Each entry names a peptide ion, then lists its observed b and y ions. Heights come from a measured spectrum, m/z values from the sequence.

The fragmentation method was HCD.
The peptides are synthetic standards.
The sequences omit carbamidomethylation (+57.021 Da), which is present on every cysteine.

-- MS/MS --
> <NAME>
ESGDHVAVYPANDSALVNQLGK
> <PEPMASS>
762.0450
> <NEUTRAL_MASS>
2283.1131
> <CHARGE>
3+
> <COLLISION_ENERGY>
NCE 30
Product m/z | RA | label
147.113 | 7 | y1
204.134 | 24 | y2
274.103 | 2 | b3
317.218 | 16 | y3
386.240 | 4 | y7++
445.277 | 9 | y4
479.717 | 4 | b9++
528.243 | 5 | b10++
559.320 | 45 | y5
563.762 | 3 | b11++
620.783 | 2 | b12++
625.258 | 2 | b6
658.388 | 55 | y6
663.854 | 22 | y13++
678.297 | 5 | b13++
696.295 | 3 | b7
721.813 | 5 | b14++
757.331 | 7 | b15++
771.472 | 47 | y7
795.363 | 6 | b8
813.873 | 2 | b16++
842.509 | 26 | y8
929.541 | 20 | y9
958.427 | 100 | b9
984.458 | 5 | b19++
1044.568 | 12 | y10
1126.516 | 10 | b11
1158.611 | 11 | y11
1229.648 | 4 | y12
1326.701 | 5 | y13
1513.655 | 2 | b15

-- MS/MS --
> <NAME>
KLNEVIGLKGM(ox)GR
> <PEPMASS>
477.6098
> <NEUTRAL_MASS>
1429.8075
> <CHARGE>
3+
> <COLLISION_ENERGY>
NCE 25
Product m/z | RA | label
175.119 | 4 | y1
232.140 | 2 | y2
242.186 | 5 | b2
282.650 | 10 | y5++
292.674 | 1 | b5++
339.192 | 5 | y6++
367.703 | 10 | y7++
379.176 | 1 | y3
424.245 | 7 | y8++
436.197 | 36 | y4
473.779 | 14 | y9++
485.272 | 5 | b4
538.300 | 9 | y10++
564.292 | 16 | y5
584.340 | 10 | b5
595.322 | 85 | y11++
651.864 | 100 | y12++
677.376 | 3 | y6
697.424 | 5 | b6
734.398 | 16 | y7
754.446 | 17 | b7
847.482 | 7 | y8
867.530 | 18 | b8

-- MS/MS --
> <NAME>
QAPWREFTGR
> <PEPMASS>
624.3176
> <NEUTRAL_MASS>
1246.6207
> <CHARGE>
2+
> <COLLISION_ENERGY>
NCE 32
Product m/z | RA | label
175.119 | 100 | y1
200.103 | 56 | b2
232.140 | 21 | y2
297.156 | 9 | b3
333.188 | 19 | y3
383.204 | 7 | y6++
476.243 | 7 | y7++
480.257 | 59 | y4
524.770 | 99 | y8++
537.262 | 8 | b9++
560.288 | 28 | y9++
609.299 | 57 | y5
768.379 | 27 | b6
1048.532 | 19 | y8
1073.516 | 47 | b9

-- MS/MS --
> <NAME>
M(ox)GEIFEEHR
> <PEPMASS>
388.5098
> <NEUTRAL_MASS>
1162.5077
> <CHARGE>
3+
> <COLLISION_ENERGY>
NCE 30
Product m/z | RA | label
156.593 | 26 | y2++
175.119 | 84 | y1
205.064 | 20 | b2
221.114 | 6 | y3++
285.635 | 5 | y4++
312.178 | 100 | y2
334.107 | 23 | b3
359.169 | 62 | y5++
415.711 | 10 | y6++
441.220 | 86 | y3
508.743 | 6 | y8++
570.263 | 99 | y4
717.331 | 68 | y5
830.416 | 15 | y6

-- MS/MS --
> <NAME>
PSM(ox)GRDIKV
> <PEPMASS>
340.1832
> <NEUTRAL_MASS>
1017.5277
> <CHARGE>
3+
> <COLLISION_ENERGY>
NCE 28
Product m/z | RA | label
118.086 | 54 | y1
185.092 | 19 | b2
246.181 | 39 | y2
330.642 | 100 | b6++
359.265 | 25 | y3
387.184 | 19 | b7++
451.232 | 12 | b8++
461.245 | 48 | y8++
660.277 | 27 | b6
687.415 | 15 | y6
773.361 | 7 | b7

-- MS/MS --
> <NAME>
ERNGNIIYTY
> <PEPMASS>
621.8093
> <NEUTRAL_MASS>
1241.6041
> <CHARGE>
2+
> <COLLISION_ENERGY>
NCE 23
Product m/z | RA | label
182.081 | 100 | y1
283.129 | 74 | y2
399.217 | 13 | b7++
446.192 | 20 | y3
480.749 | 16 | b8++
531.272 | 64 | b9++
684.342 | 28 | b6
797.426 | 88 | b7
960.490 | 79 | b8
1061.537 | 31 | b9

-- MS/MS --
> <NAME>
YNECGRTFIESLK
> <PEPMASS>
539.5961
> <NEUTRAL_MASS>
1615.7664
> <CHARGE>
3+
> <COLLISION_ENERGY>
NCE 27
Product m/z | RA | label
147.113 | 7 | y1
260.197 | 3 | y2
278.114 | 16 | b2
295.181 | 1 | y5++
347.229 | 6 | y3
407.156 | 5 | b3
476.271 | 6 | y4
514.716 | 1 | b8++
525.801 | 20 | y9++
589.356 | 8 | y5
605.816 | 31 | y10++
670.337 | 94 | y11++
679.296 | 1 | b11++
727.359 | 100 | y12++
736.424 | 1 | y6
837.472 | 2 | y7

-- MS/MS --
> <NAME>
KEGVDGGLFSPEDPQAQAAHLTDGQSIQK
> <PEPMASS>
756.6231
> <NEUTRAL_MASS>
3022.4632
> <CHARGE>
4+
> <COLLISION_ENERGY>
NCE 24
Product m/z | RA | label
147.113 | 1 | y1
258.145 | 1 | b2
275.171 | 2 | y2
315.166 | 1 | b3
378.698 | 2 | b8++
388.255 | 1 | y3
414.235 | 1 | b4
452.232 | 5 | b9++
475.287 | 1 | y4
495.748 | 14 | b10++
529.262 | 2 | b5
544.275 | 2 | b11++
563.796 | 1 | y10++
564.960 | 28 | y16+++
586.283 | 1 | b6
599.315 | 1 | y11++
603.303 | 6 | y17+++
608.796 | 2 | b12++
634.833 | 2 | y12++
643.305 | 8 | b7
646.317 | 1 | y18+++
660.367 | 4 | y6
666.309 | 7 | b13++
678.668 | 100 | y19+++
698.863 | 3 | y13++
707.678 | 28 | y20+++
714.836 | 1 | b14++
734.381 | 7 | y14++
750.366 | 1 | b22+++
756.389 | 78 | b8
775.394 | 2 | y7
778.865 | 1 | b15++
798.410 | 5 | y15++
846.937 | 39 | y16++
876.442 | 4 | y8
878.413 | 1 | b17++
903.457 | 21 | b9
904.450 | 23 | y17++
968.972 | 7 | y18++
989.526 | 2 | y9
990.489 | 26 | b10
1017.498 | 42 | y19++
1061.014 | 12 | y20++
1126.585 | 1 | y10
1134.548 | 2 | y21++
1197.622 | 1 | y11
1216.584 | 2 | b12
1268.659 | 1 | y12
1331.611 | 5 | b13

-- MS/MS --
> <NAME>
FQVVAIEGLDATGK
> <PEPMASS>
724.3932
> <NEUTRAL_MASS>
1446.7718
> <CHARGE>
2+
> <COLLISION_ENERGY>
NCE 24
Product m/z | RA | label
147.113 | 1 | y1
204.134 | 4 | y2
276.134 | 100 | b2
305.182 | 4 | y3
375.203 | 59 | b3
452.243 | 1 | y9++
474.271 | 16 | b4
491.246 | 6 | y5
537.295 | 1 | y11++
545.308 | 13 | b5
586.830 | 1 | y12++
604.330 | 3 | y6
650.859 | 2 | y13++
658.392 | 8 | b6
661.352 | 27 | y7
787.435 | 4 | b7
790.394 | 35 | y8
844.456 | 1 | b8
903.478 | 35 | y9
957.540 | 1 | b9
974.515 | 64 | y10
1072.567 | 1 | b10
1073.584 | 59 | y11
1143.604 | 1 | b11
1172.652 | 55 | y12
1300.711 | 1 | y13